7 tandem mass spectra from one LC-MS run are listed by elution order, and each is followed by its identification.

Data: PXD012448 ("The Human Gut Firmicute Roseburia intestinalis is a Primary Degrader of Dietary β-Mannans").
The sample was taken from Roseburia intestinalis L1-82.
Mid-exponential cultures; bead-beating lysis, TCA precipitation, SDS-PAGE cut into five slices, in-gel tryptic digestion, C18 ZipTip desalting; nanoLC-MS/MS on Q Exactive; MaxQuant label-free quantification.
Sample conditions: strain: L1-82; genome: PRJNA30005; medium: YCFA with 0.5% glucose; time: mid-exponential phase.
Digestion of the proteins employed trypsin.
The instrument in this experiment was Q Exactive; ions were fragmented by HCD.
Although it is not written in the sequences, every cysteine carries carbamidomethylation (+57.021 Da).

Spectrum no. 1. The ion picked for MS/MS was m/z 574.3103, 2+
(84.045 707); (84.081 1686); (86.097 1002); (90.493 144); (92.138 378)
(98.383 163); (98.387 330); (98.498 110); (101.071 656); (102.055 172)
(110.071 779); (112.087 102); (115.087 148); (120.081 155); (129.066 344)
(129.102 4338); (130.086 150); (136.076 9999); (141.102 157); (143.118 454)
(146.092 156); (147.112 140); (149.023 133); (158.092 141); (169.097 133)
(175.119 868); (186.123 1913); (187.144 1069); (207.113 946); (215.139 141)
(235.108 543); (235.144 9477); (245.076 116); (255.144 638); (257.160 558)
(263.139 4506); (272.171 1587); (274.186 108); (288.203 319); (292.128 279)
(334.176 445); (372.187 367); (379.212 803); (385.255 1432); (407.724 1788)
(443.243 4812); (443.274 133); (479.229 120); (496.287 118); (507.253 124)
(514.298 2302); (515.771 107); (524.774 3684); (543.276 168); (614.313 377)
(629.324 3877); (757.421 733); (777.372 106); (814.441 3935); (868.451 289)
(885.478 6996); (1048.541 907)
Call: VYAGKDELPR
Confidence in the match: 99%
Matched peaks: y1 at 175.12; y2 at 272.17; y3 at 385.26; y4 at 514.30; y5 at 629.32; y6 at 757.42; y6++ at 379.21; y7 at 814.44; y7++ at 407.72; y8 at 885.48; y8++ at 443.24; y9 at 1048.54; y9++ at 524.77; b2 at 263.14; b3 at 334.18; y1-NH3 at 158.09; y2-NH3 at 255.14; y4-H2O at 496.29; y8-NH3 at 868.45; y9-H2O++ at 515.77; a2 at 235.14; internal AG-CO at 101.07; internal AG at 129.07; internal GK at 186.12; internal YA-CO at 207.11; internal YA at 235.11; internal DE at 245.08; internal AGK at 257.16; internal YAG at 292.13; internal AGKD at 372.19; immonium E-H2O at 84.05; immonium K-NH3 at 84.08; immonium L/I at 86.10; immonium E at 102.06; immonium R-NH3 at 112.09; immonium Y at 136.08

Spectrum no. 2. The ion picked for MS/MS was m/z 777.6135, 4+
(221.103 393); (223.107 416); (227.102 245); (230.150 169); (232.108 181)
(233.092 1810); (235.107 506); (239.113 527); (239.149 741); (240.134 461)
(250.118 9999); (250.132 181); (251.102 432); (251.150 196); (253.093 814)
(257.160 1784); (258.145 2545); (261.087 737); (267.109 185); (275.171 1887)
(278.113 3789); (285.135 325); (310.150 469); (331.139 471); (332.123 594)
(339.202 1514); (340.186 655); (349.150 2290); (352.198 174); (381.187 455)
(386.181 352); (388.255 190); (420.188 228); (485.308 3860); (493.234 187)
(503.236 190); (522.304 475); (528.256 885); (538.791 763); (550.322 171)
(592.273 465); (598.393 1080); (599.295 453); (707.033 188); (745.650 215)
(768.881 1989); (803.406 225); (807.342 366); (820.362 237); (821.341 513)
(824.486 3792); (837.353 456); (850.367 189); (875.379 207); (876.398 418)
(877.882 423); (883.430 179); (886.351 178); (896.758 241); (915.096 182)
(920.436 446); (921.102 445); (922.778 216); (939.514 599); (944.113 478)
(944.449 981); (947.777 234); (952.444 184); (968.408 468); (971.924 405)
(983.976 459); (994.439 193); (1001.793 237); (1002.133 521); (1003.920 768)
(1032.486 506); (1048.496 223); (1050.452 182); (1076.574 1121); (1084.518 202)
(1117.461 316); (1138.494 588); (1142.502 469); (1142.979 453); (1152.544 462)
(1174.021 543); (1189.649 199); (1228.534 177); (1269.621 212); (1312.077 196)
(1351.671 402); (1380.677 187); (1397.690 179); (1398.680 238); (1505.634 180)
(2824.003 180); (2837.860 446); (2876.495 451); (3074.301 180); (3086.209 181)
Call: NYAATHFAHEEAYM[+15.9949]EHIHDPELPIQK
Confidence in the match: 99%
Matched peaks: y2 at 275.17; y3 at 388.26; y4 at 485.31; y5 at 598.39; y7 at 824.49; y8 at 939.51; y9 at 1076.57; y9++ at 538.79; y10 at 1189.65; y14++ at 883.43; y22+++ at 896.76; y23+++ at 920.44; y24+++ at 944.11; b2 at 278.11; b3 at 349.15; b4 at 420.19; b8 at 876.40; b10 at 1142.50; b13 at 1505.63; b21+++ at 837.35; b22++ at 1312.08; y2-H2O at 257.16; y2-NH3 at 258.15; b2-NH3 at 261.09; b3-H2O at 331.14; b3-NH3 at 332.12; a2 at 250.12; internal TH-H2O at 221.10; internal PE at 227.10; internal YA at 235.11; internal TH at 239.11; internal HI at 251.15; internal HD at 253.09; internal HE at 267.11; internal HF at 285.14; internal ATH at 310.15; internal PIQ at 339.20; internal PEL at 340.19; internal AATH at 381.19; internal THF at 386.18; internal HIHD at 503.24; internal PELPI at 550.32; y24+++ 13C at 944.45

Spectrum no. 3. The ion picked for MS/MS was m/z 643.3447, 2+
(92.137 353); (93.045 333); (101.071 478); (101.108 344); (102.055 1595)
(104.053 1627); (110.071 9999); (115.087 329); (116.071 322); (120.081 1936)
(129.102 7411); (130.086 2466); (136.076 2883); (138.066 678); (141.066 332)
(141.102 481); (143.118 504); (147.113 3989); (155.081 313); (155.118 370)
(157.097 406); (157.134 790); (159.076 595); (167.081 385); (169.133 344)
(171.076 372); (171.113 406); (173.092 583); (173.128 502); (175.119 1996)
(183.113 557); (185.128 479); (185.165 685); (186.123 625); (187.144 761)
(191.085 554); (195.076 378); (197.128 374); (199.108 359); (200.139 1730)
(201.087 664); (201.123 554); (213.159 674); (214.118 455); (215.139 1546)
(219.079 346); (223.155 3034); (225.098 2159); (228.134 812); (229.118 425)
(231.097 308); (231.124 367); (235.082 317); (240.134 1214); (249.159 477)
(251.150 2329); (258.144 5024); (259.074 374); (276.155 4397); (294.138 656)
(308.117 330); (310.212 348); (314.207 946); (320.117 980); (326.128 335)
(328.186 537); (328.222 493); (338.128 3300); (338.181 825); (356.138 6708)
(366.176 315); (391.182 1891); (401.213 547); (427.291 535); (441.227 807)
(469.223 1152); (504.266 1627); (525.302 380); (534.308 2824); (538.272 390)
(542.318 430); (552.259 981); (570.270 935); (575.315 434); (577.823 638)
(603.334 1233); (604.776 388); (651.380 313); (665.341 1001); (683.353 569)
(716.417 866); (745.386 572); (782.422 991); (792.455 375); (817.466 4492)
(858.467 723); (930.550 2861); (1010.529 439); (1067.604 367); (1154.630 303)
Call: MSHITIVLDEK
Confidence in the match: 99%
Matched peaks: y1 at 147.11; y2 at 276.16; y3 at 391.18; y4 at 504.27; y5 at 603.33; y6 at 716.42; y7 at 817.47; y8 at 930.55; y9 at 1067.60; y9++ at 534.31; y10 at 1154.63; y10++ at 577.82; b2 at 219.08; b3 at 356.14; b4 at 469.22; b5 at 570.27; b6 at 683.35; b7 at 782.42; b9 at 1010.53; y1-H2O at 129.10; y1-NH3 at 130.09; y2-H2O at 258.14; y9-H2O++ at 525.30; b3-H2O at 338.13; b5-H2O at 552.26; b6-H2O at 665.34; a2 at 191.09; a4 at 441.23; internal IV-CO at 185.17; internal IT-CO at 187.14; internal IT-H2O at 197.13; internal LD-CO at 201.12; internal IV at 213.16; internal IT at 215.14; internal HI-CO at 223.16; internal SH at 225.10; internal LD at 229.12; internal HI at 251.15; internal ITI-H2O at 310.21; internal TIV at 314.21; internal VLD at 328.19; internal ITI at 328.22; internal SHI at 338.18; internal ITIV at 427.29; immonium K at 101.11; immonium E at 102.06; immonium M at 104.05; immonium H at 110.07

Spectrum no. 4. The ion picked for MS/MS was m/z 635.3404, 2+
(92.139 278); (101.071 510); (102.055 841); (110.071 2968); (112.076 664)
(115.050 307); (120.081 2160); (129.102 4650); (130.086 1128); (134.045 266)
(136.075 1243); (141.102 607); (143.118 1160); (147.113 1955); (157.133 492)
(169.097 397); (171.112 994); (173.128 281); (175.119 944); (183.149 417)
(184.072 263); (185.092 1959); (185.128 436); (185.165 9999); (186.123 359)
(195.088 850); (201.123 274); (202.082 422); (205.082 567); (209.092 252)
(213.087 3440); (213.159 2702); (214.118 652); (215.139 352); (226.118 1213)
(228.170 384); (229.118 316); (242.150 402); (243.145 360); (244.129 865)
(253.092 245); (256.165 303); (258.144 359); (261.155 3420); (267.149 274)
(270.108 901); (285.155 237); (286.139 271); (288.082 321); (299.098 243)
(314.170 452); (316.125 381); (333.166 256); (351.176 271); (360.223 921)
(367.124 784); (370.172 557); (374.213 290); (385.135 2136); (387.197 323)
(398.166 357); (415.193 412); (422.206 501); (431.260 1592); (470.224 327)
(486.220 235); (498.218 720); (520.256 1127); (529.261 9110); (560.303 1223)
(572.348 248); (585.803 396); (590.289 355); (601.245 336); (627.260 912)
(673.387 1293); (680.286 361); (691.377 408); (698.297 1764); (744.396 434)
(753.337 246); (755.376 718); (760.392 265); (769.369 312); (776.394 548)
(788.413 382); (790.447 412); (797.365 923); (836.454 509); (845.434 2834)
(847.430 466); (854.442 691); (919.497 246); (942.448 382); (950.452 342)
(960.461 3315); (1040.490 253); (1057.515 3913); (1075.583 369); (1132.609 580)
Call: VLPDGDLEAVNK
Confidence in the match: 99%
Matched peaks: y1 at 147.11; y2 at 261.16; y3 at 360.22; y4 at 431.26; y5 at 560.30; y6 at 673.39; y7 at 788.41; y8 at 845.43; y9 at 960.46; y10 at 1057.52; y10++ at 529.26; y11++ at 585.80; b2 at 213.16; y1-H2O at 129.10; y1-NH3 at 130.09; y2-H2O at 243.15; y2-NH3 at 244.13; y9-H2O at 942.45; y10-NH3 at 1040.49; y10-H2O++ at 520.26; a2 at 185.17; internal AV-CO at 143.12; internal AV at 171.11; internal PD-CO at 185.09; internal VN-CO at 186.12; internal DL-CO at 201.12; internal PD at 213.09; internal VN at 214.12; internal DL at 229.12; internal PDG at 270.11; internal AVN at 285.16; internal GDL at 286.14; internal DGD at 288.08; internal LEA at 314.17; internal PDGD at 385.14; internal PDGDL at 498.22; internal PDGDLE at 627.26; immonium E at 102.06

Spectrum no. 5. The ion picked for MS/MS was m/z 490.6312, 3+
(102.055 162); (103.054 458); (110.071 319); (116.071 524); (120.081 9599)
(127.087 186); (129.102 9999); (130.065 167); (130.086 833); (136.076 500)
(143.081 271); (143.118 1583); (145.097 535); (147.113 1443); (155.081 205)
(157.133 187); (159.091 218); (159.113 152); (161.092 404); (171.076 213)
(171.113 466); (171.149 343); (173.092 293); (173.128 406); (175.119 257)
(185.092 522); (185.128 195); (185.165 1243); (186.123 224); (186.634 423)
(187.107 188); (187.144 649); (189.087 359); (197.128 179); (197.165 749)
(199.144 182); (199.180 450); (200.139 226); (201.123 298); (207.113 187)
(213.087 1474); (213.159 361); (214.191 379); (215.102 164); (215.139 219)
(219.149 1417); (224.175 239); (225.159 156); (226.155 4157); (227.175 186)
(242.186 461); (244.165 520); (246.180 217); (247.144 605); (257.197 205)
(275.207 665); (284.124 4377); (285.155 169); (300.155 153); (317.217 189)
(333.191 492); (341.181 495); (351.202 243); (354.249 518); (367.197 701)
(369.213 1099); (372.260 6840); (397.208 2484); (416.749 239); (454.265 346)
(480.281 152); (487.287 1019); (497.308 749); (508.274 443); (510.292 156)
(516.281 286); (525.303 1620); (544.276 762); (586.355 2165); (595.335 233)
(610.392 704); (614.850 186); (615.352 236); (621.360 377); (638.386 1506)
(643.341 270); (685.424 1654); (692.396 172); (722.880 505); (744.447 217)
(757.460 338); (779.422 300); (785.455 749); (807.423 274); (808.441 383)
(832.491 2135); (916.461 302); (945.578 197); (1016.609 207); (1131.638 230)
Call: KIPDAIFVVDPKK
Confidence in the match: 99%
Matched peaks: y1 at 147.11; y2 at 275.21; y3 at 372.26; y3++ at 186.63; y4 at 487.29; y5 at 586.36; y6 at 685.42; y7 at 832.49; y7++ at 416.75; y8 at 945.58; y9 at 1016.61; y10 at 1131.64; y11++ at 614.85; b2 at 242.19; b4 at 454.27; b5 at 525.30; b6 at 638.39; b7 at 785.46; y1-H2O at 129.10; y1-NH3 at 130.09; y2-H2O at 257.20; y3-H2O at 354.25; b2-H2O at 224.18; b2-NH3 at 225.16; b5-NH3 at 508.27; b6-NH3 at 621.36; a2 at 214.19; a5 at 497.31; a6 at 610.39; a7 at 757.46; internal AI-CO at 157.13; internal VV-CO at 171.15; internal PD-CO at 185.09; internal AI at 185.13; internal VD-CO at 187.11; internal VV at 199.14; internal PD at 213.09; internal VD at 215.10; internal FV-CO at 219.15; internal PK at 226.16; internal FV at 247.14; internal PDA at 284.12; internal DAI at 300.16; internal DPK at 341.18; internal IPDA at 397.21; internal PDAIF at 544.28; internal PDAIFV at 643.34; immonium F at 120.08; y11++ 13C at 615.35

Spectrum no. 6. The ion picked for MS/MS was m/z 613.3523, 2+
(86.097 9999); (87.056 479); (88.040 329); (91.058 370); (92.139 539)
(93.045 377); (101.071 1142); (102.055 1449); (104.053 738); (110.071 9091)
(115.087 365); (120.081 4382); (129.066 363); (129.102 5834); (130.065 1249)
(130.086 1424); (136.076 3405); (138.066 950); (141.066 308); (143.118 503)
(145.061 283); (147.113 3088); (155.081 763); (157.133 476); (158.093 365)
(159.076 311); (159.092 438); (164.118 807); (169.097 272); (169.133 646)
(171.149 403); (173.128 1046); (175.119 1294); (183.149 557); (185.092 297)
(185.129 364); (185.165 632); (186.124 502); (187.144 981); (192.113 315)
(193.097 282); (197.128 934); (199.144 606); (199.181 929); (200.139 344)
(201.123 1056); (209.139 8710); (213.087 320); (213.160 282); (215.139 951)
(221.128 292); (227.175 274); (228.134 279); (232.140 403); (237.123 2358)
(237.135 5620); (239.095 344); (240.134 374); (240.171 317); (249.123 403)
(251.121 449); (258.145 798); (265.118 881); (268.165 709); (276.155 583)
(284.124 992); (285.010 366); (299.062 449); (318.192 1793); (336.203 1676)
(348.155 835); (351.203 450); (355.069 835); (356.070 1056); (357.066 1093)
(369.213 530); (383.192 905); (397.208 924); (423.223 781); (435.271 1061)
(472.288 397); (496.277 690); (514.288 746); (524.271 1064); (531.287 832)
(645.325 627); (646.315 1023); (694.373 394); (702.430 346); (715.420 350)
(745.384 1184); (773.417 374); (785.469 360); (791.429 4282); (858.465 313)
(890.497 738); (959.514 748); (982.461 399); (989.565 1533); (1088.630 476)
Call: HVVVPGITFEK
Confidence in the match: 99%
Matched peaks: y1 at 147.11; y2 at 276.16; y3 at 423.22; y4 at 524.27; y6 at 694.37; y7 at 791.43; y8 at 890.50; y9 at 989.57; y10 at 1088.63; b2 at 237.14; b3 at 336.20; b4 at 435.27; b7 at 702.43; y1-H2O at 129.10; y1-NH3 at 130.09; y2-H2O at 258.15; y7-H2O at 773.42; b3-H2O at 318.19; b8-H2O at 785.47; b10-H2O++ at 531.29; a2 at 209.14; internal PG at 155.08; internal VP-CO at 169.13; internal VV-CO at 171.15; internal IT-CO at 187.14; internal VP at 197.13; internal VV at 199.14; internal IT at 215.14; internal TF-CO at 221.13; internal TF at 249.12; internal PGI at 268.17; internal PGIT at 369.21; internal PGITFE at 645.33; immonium L/I at 86.10; immonium E at 102.06; immonium H at 110.07; immonium F at 120.08
Probably mixed in: TYTIVDGIEGR (2+), giving y1 at 175.12; y2 at 232.14; b2 at 265.12; y6 at 646.32; y7 at 745.38; y8 at 858.47; y9 at 959.51

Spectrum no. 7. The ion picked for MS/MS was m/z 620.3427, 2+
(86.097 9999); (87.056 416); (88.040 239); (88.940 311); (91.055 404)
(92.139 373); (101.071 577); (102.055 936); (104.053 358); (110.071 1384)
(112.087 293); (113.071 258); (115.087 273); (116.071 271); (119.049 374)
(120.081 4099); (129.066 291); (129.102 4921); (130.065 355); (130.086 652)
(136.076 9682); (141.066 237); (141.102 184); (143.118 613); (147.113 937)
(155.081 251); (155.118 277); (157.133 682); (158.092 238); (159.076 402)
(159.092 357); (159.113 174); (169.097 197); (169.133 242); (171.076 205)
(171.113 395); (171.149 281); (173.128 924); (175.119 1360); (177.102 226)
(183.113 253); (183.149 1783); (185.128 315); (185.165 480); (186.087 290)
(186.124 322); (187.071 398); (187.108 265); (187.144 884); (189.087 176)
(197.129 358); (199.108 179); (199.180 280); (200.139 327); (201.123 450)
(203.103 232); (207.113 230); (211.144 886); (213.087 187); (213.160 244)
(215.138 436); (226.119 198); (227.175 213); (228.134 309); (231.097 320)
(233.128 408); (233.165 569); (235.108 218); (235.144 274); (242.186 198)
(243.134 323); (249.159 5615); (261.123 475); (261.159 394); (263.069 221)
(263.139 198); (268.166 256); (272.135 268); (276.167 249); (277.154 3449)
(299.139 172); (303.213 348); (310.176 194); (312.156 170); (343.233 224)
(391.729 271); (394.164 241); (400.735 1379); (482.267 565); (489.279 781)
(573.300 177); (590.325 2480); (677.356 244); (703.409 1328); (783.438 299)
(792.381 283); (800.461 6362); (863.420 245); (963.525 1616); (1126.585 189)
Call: LYYPITSLNR
Confidence in the match: 99%
Matched peaks: y1 at 175.12; y4 at 489.28; y5 at 590.33; y6 at 703.41; y7 at 800.46; y7++ at 400.74; y8 at 963.53; y8++ at 482.27; y9 at 1126.59; b2 at 277.15; y1-NH3 at 158.09; y2-NH3 at 272.14; y5-NH3 at 573.30; y7-NH3 at 783.44; y7-H2O++ at 391.73; a2 at 249.16; internal TS-H2O at 171.08; internal SL-CO at 173.13; internal SL-H2O at 183.11; internal PI-CO at 183.15; internal IT-CO at 187.14; internal TS at 189.09; internal IT-H2O at 197.13; internal LN-CO at 200.14; internal SL at 201.12; internal PI at 211.14; internal IT at 215.14; internal LN at 228.13; internal YP-CO at 233.13; internal YP at 261.12; immonium L/I at 86.10; immonium N at 87.06; immonium R-NH3 at 112.09; immonium Y at 136.08